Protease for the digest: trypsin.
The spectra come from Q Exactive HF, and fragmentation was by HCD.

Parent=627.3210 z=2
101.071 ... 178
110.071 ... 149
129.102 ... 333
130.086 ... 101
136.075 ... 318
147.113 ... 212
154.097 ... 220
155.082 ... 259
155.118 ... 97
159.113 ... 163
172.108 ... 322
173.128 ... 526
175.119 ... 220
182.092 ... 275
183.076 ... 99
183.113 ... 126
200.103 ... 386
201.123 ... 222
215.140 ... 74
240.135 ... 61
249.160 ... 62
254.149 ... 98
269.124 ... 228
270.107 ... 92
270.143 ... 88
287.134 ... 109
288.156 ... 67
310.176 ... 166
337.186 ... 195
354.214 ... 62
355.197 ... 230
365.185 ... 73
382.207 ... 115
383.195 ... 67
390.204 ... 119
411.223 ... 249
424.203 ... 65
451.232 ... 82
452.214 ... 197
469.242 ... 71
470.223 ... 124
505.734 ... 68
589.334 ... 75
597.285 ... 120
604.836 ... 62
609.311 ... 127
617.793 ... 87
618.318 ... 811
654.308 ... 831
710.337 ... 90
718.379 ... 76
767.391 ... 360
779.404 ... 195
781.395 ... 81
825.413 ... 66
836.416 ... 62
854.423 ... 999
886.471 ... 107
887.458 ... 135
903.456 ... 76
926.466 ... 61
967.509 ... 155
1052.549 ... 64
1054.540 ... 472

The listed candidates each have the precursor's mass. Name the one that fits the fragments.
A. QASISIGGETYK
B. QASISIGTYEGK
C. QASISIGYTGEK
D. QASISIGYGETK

A fits best.

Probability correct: 0.99
Matched peaks: 101.071 = a(1), 129.102 = y(1)-H2O, 130.086 = y(1)-NH3, 136.075 = imm Y, 147.113 = y(1), 172.108 = a(2), 173.128 = internal SI-CO, 182.092 = b(2)-H2O, 183.076 = b(2)-NH3, 183.113 = internal SI-H2O, 200.103 = b(2), 201.123 = internal SI, 269.124 = b(3)-H2O, 270.107 = b(3)-NH3, 270.143 = internal SIS-H2O, 287.134 = b(3), 288.156 = internal SIS, 310.176 = y(2), 382.207 = b(4)-H2O, 383.195 = b(4)-NH3, 411.223 = y(3), 469.242 = b(5)-H2O, 470.223 = b(5)-NH3, 597.285 = y(5), 618.318 = precursor-H2O^2+, 654.308 = y(6), 767.391 = y(7), 825.413 = b(9)-H2O, 836.416 = y(8)-H2O, 854.423 = y(8), 967.509 = y(9), 1054.540 = y(10)